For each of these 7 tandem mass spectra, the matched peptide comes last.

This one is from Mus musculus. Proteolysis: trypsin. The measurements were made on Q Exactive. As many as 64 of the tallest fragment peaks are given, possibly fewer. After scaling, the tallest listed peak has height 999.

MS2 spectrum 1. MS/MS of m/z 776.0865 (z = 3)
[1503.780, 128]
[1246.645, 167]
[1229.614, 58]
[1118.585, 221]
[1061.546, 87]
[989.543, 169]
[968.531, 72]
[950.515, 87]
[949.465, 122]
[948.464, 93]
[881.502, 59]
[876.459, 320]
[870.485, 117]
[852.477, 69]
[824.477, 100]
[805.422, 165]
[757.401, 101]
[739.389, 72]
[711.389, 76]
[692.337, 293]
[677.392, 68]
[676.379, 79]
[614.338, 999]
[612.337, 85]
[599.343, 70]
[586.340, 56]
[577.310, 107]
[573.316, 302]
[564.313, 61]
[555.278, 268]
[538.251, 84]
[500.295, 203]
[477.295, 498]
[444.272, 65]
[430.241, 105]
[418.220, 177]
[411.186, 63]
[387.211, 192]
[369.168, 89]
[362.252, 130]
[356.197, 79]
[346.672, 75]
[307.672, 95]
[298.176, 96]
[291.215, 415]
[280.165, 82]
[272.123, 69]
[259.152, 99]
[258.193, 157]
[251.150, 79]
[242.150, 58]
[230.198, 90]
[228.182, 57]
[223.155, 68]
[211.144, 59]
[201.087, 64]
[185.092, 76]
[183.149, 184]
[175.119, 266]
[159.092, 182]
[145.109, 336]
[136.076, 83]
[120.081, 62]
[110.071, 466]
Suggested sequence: (+144.10)-IWEPSLIAAHLNQNDWK(+144.10) as its M+3 isotope
Match probability: 90%
Not ruled out: none
Intensity explained: 35%
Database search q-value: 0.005
Taxon: Mus musculus
Interpreted peaks:
[1503.780, 128] ?
[1246.645, 167] ?
[1229.614, 58] ?
[1118.585, 221] ?
[1061.546, 87] y7
[989.543, 169] ?
[968.531, 72] ?
[950.515, 87] ?
[949.465, 122] y6 M+1
[948.464, 93] y6
[881.502, 59] ?
[876.459, 320] ?
[870.485, 117] b6
[852.477, 69] b6-H2O
[824.477, 100] ?
[805.422, 165] ?
[757.401, 101] b5
[739.389, 72] b5-H2O
[711.389, 76] ?
[692.337, 293] ?
[677.392, 68] ?
[676.379, 79] ?
[614.338, 999] ?
[612.337, 85] ?
[599.343, 70] ?
[586.340, 56] ?
[577.310, 107] ?
[573.316, 302] b3
[564.313, 61] ?
[555.278, 268] ?
[538.251, 84] ?
[500.295, 203] ?
[477.295, 498] y2
[444.272, 65] b2
[430.241, 105] ?
[418.220, 177] ?
[411.186, 63] ?
[387.211, 192] ?
[369.168, 89] ?
[362.252, 130] ?
[356.197, 79] ?
[346.672, 75] ?
[307.672, 95] ?
[298.176, 96] PSL internal
[291.215, 415] y1
[280.165, 82] PSL-H2O internal
[272.123, 69] ?
[259.152, 99] ?
[258.193, 157] b1
[251.150, 79] ?
[242.150, 58] ?
[230.198, 90] a1
[228.182, 57] ?
[223.155, 68] ?
[211.144, 59] ?
[201.087, 64] ?
[185.092, 76] ?
[183.149, 184] ?
[175.119, 266] ?
[159.092, 182] imm W
[145.109, 336] whole tag
[136.076, 83] ?
[120.081, 62] ?
[110.071, 466] imm H

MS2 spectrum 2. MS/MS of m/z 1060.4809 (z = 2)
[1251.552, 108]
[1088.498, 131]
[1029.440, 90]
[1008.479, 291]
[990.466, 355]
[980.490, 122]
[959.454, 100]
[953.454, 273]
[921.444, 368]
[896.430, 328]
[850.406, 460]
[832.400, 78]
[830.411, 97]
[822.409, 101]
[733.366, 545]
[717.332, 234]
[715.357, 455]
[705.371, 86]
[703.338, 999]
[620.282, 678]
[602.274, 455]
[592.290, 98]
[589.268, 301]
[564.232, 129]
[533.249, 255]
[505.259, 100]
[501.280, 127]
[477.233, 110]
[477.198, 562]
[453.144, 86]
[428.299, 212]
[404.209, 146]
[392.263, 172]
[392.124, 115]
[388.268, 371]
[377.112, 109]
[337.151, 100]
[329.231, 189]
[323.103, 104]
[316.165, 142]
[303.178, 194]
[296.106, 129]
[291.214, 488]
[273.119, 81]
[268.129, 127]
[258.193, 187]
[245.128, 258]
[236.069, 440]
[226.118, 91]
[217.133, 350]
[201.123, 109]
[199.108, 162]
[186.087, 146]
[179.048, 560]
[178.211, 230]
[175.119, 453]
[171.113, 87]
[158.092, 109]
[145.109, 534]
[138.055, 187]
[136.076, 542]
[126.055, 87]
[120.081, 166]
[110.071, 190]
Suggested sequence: (+144.10)-ASPTSDFASPTYDLISSGC(+57.02)
Match probability: 99%
Not ruled out: none
Intensity explained: 38%
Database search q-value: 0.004
Taxon: Mus musculus
Interpreted peaks:
[1251.552, 108] ?
[1088.498, 131] ?
[1029.440, 90] ?
[1008.479, 291] b9
[990.466, 355] b9-H2O
[980.490, 122] ?
[959.454, 100] ?
[953.454, 273] ?
[921.444, 368] b8
[896.430, 328] ?
[850.406, 460] b7
[832.400, 78] b7-H2O
[830.411, 97] ?
[822.409, 101] a7
[733.366, 545] ?
[717.332, 234] ?
[715.357, 455] ?
[705.371, 86] ?
[703.338, 999] b6
[620.282, 678] ?
[602.274, 455] ?
[592.290, 98] ?
[589.268, 301] ?
[564.232, 129] ?
[533.249, 255] ?
[505.259, 100] ?
[501.280, 127] b4
[477.233, 110] ?
[477.198, 562] PTYD internal
[453.144, 86] ?
[428.299, 212] ?
[404.209, 146] ?
[392.263, 172] ?
[392.124, 115] y4-H2O
[388.268, 371] ?
[377.112, 109] ?
[337.151, 100] ?
[329.231, 189] ?
[323.103, 104] y3
[316.165, 142] ?
[303.178, 194] b2
[296.106, 129] ?
[291.214, 488] ?
[273.119, 81] ?
[268.129, 127] ?
[258.193, 187] ?
[245.128, 258] ?
[236.069, 440] y2
[226.118, 91] ?
[217.133, 350] ?
[201.123, 109] ?
[199.108, 162] ?
[186.087, 146] ?
[179.048, 560] y1
[178.211, 230] ?
[175.119, 453] ?
[171.113, 87] ?
[158.092, 109] ?
[145.109, 534] whole tag
[138.055, 187] ?
[136.076, 542] imm Y
[126.055, 87] ?
[120.081, 166] imm F
[110.071, 190] ?

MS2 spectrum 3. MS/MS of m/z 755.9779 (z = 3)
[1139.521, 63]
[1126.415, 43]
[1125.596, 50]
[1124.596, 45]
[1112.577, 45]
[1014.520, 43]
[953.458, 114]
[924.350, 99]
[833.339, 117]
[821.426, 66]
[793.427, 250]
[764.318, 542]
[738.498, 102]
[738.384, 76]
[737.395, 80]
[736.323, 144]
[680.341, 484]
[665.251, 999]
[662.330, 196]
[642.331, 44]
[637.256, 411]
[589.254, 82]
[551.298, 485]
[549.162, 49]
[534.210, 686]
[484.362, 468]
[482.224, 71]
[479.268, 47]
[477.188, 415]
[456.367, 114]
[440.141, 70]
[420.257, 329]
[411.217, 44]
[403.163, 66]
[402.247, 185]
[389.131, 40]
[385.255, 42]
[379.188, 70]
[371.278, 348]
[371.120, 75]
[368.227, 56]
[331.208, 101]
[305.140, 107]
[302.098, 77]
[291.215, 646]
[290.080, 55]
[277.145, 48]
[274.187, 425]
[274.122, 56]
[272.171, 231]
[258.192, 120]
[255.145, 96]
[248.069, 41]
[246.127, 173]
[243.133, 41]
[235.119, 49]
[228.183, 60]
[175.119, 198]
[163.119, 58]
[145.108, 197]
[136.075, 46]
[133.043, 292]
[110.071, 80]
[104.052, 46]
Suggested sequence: (+144.10)-C(+57.02)GDGMVC(+57.02)SN(+0.98)GEC(+57.02)IEMEK(+144.10) as its M+1 isotope
Match probability: 90%
Not ruled out: none
Intensity explained: 70%
Taxon: Mus musculus
Interpreted peaks:
[1139.521, 63] y8
[1126.415, 43] b9
[1125.596, 50] ?
[1124.596, 45] ?
[1112.577, 45] ?
[1014.520, 43] ?
[953.458, 114] y6
[924.350, 99] b7
[833.339, 117] ?
[821.426, 66] ?
[793.427, 250] y5
[764.318, 542] b6
[738.498, 102] ?
[738.384, 76] ?
[737.395, 80] ?
[736.323, 144] a6
[680.341, 484] y4
[665.251, 999] b5
[662.330, 196] y4-H2O
[642.331, 44] ?
[637.256, 411] a5
[589.254, 82] ?
[551.298, 485] y3
[549.162, 49] ?
[534.210, 686] b4
[484.362, 468] ?
[482.224, 71] ?
[479.268, 47] ?
[477.188, 415] b3
[456.367, 114] ?
[440.141, 70] ?
[420.257, 329] y2
[411.217, 44] ?
[403.163, 66] EC(+57.02)I internal
[402.247, 185] y2-H2O
[389.131, 40] SN(+0.98)GE internal
[385.255, 42] ?
[379.188, 70] ?
[371.278, 348] ?
[371.120, 75] ?
[368.227, 56] ?
[331.208, 101] ?
[305.140, 107] b1
[302.098, 77] N(+0.98)GE internal
[291.215, 646] y1
[290.080, 55] EC(+57.02) internal
[277.145, 48] a1
[274.187, 425] y1-NH3
[274.122, 56] C(+57.02)I internal
[272.171, 231] ?
[258.192, 120] ?
[255.145, 96] ?
[248.069, 41] C(+57.02)S internal
[246.127, 173] C(+57.02)I-CO internal
[243.133, 41] IE internal
[235.119, 49] ?
[228.183, 60] ?
[175.119, 198] ?
[163.119, 58] ?
[145.108, 197] whole tag
[136.075, 46] ?
[133.043, 292] imm C(cam)
[110.071, 80] ?
[104.052, 46] imm M

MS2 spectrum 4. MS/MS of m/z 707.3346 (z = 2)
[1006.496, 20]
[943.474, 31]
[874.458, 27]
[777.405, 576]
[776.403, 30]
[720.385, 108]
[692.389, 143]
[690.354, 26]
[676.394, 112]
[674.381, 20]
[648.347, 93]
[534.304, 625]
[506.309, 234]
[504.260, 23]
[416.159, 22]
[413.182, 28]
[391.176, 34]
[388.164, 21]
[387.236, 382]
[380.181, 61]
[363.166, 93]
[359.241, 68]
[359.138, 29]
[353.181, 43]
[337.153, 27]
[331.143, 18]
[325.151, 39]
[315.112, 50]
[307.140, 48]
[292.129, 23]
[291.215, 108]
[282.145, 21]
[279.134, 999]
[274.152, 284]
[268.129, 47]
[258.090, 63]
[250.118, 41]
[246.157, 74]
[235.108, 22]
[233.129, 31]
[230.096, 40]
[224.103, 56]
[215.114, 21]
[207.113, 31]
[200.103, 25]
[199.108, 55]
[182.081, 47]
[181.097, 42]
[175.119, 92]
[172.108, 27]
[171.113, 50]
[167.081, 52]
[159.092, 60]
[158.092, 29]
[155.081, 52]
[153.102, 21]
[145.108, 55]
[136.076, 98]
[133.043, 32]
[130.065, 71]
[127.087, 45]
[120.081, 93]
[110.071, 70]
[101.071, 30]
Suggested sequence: (+144.10)-EIFWGPC(+57.02)TPY
Match probability: 99%
Not ruled out: none
Intensity explained: 75%
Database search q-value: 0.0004
Taxon: Mus musculus
Interpreted peaks:
[1006.496, 20] ?
[943.474, 31] ?
[874.458, 27] b6
[777.405, 576] b5
[776.403, 30] ?
[720.385, 108] b4
[692.389, 143] a4
[690.354, 26] ?
[676.394, 112] ?
[674.381, 20] ?
[648.347, 93] ?
[534.304, 625] b3
[506.309, 234] a3
[504.260, 23] IFWG internal
[416.159, 22] GPC(+57.02)T internal
[413.182, 28] ?
[391.176, 34] FWG internal
[388.164, 21] ?
[387.236, 382] b2
[380.181, 61] y3
[363.166, 93] ?
[359.241, 68] a2
[359.138, 29] PC(+57.02)T internal
[353.181, 43] ?
[337.153, 27] ?
[331.143, 18] ?
[325.151, 39] ?
[315.112, 50] GPC(+57.02) internal
[307.140, 48] ?
[292.129, 23] ?
[291.215, 108] ?
[282.145, 21] ?
[279.134, 999] y2
[274.152, 284] b1
[268.129, 47] ?
[258.090, 63] PC(+57.02) internal
[250.118, 41] ?
[246.157, 74] a1
[235.108, 22] ?
[233.129, 31] ?
[230.096, 40] PC(+57.02)-CO internal
[224.103, 56] ?
[215.114, 21] ?
[207.113, 31] ?
[200.103, 25] ?
[199.108, 55] TP internal
[182.081, 47] y1
[181.097, 42] TP-H2O internal
[175.119, 92] ?
[172.108, 27] ?
[171.113, 50] TP-CO internal
[167.081, 52] ?
[159.092, 60] imm W
[158.092, 29] ?
[155.081, 52] GP internal
[153.102, 21] ?
[145.108, 55] whole tag
[136.076, 98] imm Y
[133.043, 32] imm C(cam)
[130.065, 71] ?
[127.087, 45] GP-CO internal
[120.081, 93] imm F
[110.071, 70] ?
[101.071, 30] ?

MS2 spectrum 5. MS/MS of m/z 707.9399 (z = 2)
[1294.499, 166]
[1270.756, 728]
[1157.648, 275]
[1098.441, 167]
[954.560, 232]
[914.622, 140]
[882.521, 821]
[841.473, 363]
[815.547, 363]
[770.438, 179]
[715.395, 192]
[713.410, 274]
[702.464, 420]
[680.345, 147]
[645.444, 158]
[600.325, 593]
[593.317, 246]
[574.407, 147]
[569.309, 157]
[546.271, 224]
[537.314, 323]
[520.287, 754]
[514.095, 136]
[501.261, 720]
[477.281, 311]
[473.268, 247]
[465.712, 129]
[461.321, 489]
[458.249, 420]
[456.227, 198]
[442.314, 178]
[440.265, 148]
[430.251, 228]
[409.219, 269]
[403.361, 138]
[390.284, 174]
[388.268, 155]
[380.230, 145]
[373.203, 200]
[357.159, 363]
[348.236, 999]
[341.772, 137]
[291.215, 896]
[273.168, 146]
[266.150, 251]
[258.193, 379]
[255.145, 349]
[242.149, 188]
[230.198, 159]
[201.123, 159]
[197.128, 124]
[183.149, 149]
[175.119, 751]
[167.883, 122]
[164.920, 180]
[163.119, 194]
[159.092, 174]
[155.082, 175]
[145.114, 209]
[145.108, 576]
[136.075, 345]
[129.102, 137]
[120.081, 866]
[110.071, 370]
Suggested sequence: (+144.10)-PMQVIGALIGK(+144.10)
Match probability: 99%
Not ruled out: none
Intensity explained: 36%
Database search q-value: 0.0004
Taxon: Mus musculus
Interpreted peaks:
[1294.499, 166] ?
[1270.756, 728] ?
[1157.648, 275] ?
[1098.441, 167] ?
[954.560, 232] b8
[914.622, 140] y8
[882.521, 821] ?
[841.473, 363] b7
[815.547, 363] y7
[770.438, 179] b6
[715.395, 192] ?
[713.410, 274] b5
[702.464, 420] y6
[680.345, 147] ?
[645.444, 158] y5
[600.325, 593] b4
[593.317, 246] ?
[574.407, 147] y4
[569.309, 157] ?
[546.271, 224] ?
[537.314, 323] ?
[520.287, 754] ?
[514.095, 136] ?
[501.261, 720] b3
[477.281, 311] ?
[473.268, 247] a3
[465.712, 129] ?
[461.321, 489] y3
[458.249, 420] ?
[456.227, 198] ?
[442.314, 178] ?
[440.265, 148] ?
[430.251, 228] ?
[409.219, 269] ?
[403.361, 138] ?
[390.284, 174] ?
[388.268, 155] ?
[380.230, 145] ?
[373.203, 200] b2
[357.159, 363] ?
[348.236, 999] y2
[341.772, 137] ?
[291.215, 896] y1
[273.168, 146] ?
[266.150, 251] ?
[258.193, 379] ?
[255.145, 349] ?
[242.149, 188] IGA internal
[230.198, 159] ?
[201.123, 159] ?
[197.128, 124] ?
[183.149, 149] ?
[175.119, 751] ?
[167.883, 122] ?
[164.920, 180] ?
[163.119, 194] ?
[159.092, 174] ?
[155.082, 175] ?
[145.114, 209] ?
[145.108, 576] whole tag
[136.075, 345] ?
[129.102, 137] ?
[120.081, 866] ?
[110.071, 370] ?

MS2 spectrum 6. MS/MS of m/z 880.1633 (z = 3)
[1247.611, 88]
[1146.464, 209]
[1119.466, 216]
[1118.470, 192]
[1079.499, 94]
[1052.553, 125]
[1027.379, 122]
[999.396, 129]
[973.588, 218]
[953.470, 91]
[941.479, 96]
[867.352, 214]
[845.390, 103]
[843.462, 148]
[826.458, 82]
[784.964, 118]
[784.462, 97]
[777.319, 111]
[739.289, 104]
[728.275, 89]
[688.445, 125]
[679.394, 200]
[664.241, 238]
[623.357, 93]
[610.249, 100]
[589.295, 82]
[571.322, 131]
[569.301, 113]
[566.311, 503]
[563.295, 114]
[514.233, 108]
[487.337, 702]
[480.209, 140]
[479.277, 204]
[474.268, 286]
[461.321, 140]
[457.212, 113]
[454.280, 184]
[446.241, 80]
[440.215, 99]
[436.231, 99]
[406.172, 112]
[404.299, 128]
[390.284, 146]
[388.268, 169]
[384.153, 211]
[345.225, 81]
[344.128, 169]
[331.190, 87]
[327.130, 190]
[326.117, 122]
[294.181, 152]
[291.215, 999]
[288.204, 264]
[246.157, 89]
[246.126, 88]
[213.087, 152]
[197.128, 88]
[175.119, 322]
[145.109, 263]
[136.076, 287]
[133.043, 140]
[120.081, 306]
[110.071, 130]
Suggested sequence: (+144.10)-TVEPPESSVPPVTSIGIDNLGLK(+144.10) as its M+1 isotope
Match probability: 90%
Not ruled out: none
Intensity explained: 26%
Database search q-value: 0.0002
Taxon: Mus musculus
Interpreted peaks:
[1247.611, 88] ?
[1146.464, 209] ?
[1119.466, 216] ?
[1118.470, 192] ?
[1079.499, 94] ?
[1052.553, 125] ?
[1027.379, 122] ?
[999.396, 129] ?
[973.588, 218] y8
[953.470, 91] b8-H2O
[941.479, 96] ?
[867.352, 214] ?
[845.390, 103] ?
[843.462, 148] ?
[826.458, 82] ?
[784.964, 118] y14(2+) M+1
[784.462, 97] y14(2+)
[777.319, 111] ?
[739.289, 104] ?
[728.275, 89] ?
[688.445, 125] y5
[679.394, 200] ?
[664.241, 238] ?
[623.357, 93] ?
[610.249, 100] ?
[589.295, 82] ?
[571.322, 131] b4
[569.301, 113] ?
[566.311, 503] ?
[563.295, 114] ?
[514.233, 108] ?
[487.337, 702] ?
[480.209, 140] ?
[479.277, 204] ?
[474.268, 286] b3
[461.321, 140] y3
[457.212, 113] ?
[454.280, 184] ?
[446.241, 80] ?
[440.215, 99] ?
[436.231, 99] ?
[406.172, 112] ?
[404.299, 128] y2
[390.284, 146] ?
[388.268, 169] ?
[384.153, 211] ?
[345.225, 81] b2
[344.128, 169] ?
[331.190, 87] ?
[327.130, 190] ?
[326.117, 122] ?
[294.181, 152] VPP internal
[291.215, 999] y1
[288.204, 264] ?
[246.157, 89] b1
[246.126, 88] ?
[213.087, 152] ?
[197.128, 88] ?
[175.119, 322] ?
[145.109, 263] whole tag
[136.076, 287] ?
[133.043, 140] ?
[120.081, 306] ?
[110.071, 130] ?

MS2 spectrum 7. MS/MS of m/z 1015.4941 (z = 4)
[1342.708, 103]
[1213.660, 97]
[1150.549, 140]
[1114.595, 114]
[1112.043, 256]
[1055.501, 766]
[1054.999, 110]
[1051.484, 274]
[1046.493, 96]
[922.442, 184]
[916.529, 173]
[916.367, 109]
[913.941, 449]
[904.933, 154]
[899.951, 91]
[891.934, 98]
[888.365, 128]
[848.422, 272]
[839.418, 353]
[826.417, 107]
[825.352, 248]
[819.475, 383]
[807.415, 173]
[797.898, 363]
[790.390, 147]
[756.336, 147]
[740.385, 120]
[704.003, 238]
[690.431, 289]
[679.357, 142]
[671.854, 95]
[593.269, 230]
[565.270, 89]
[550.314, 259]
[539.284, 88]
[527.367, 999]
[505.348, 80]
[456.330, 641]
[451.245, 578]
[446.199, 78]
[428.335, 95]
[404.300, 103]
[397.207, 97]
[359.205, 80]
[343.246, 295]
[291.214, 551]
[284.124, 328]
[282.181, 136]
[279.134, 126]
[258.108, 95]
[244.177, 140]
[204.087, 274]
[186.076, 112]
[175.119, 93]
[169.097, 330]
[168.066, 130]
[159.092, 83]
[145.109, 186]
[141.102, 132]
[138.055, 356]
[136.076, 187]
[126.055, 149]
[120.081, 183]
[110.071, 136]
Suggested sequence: (+144.10)-K(+144.10)AHC(+57.02)LSEVEHDTMPADLPAIAADFVEDQEVC(+57.02)K(+144.10) as its M+1 isotope
Match probability: 99%
Not ruled out: none
Intensity explained: 55%
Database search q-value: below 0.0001
Taxon: Mus musculus
Interpreted peaks:
[1342.708, 103] b9
[1213.660, 97] b8
[1150.549, 140] y8
[1114.595, 114] b7
[1112.043, 256] b17(2+)
[1055.501, 766] b16(2+)
[1054.999, 110] ?
[1051.484, 274] y7
[1046.493, 96] b16-H2O(2+)
[922.442, 184] y6
[916.529, 173] ?
[916.367, 109] ?
[913.941, 449] b13(2+)
[904.933, 154] b13-H2O(2+)
[899.951, 91] ?
[891.934, 98] ?
[888.365, 128] ?
[848.422, 272] b12(2+)
[839.418, 353] b12-H2O(2+)
[826.417, 107] ?
[825.352, 248] ?
[819.475, 383] ?
[807.415, 173] y5
[797.898, 363] b11(2+)
[790.390, 147] y5-NH3
[756.336, 147] ?
[740.385, 120] b10(2+)
[704.003, 238] b16(3+)
[690.431, 289] ?
[679.357, 142] y4
[671.854, 95] b9(2+)
[593.269, 230] ?
[565.270, 89] ?
[550.314, 259] y3
[539.284, 88] PAIAAD internal
[527.367, 999] ?
[505.348, 80] ?
[456.330, 641] ?
[451.245, 578] y2
[446.199, 78] ?
[428.335, 95] ?
[404.300, 103] ?
[397.207, 97] PADL internal
[359.205, 80] ?
[343.246, 295] ?
[291.214, 551] y1
[284.124, 328] PAD internal
[282.181, 136] LPA internal
[279.134, 126] ?
[258.108, 95] QE internal
[244.177, 140] ?
[204.087, 274] ?
[186.076, 112] ?
[175.119, 93] ?
[169.097, 330] PA internal
[168.066, 130] ?
[159.092, 83] ?
[145.109, 186] whole tag
[141.102, 132] PA-CO internal
[138.055, 356] ?
[136.076, 187] ?
[126.055, 149] ?
[120.081, 183] imm F
[110.071, 136] imm H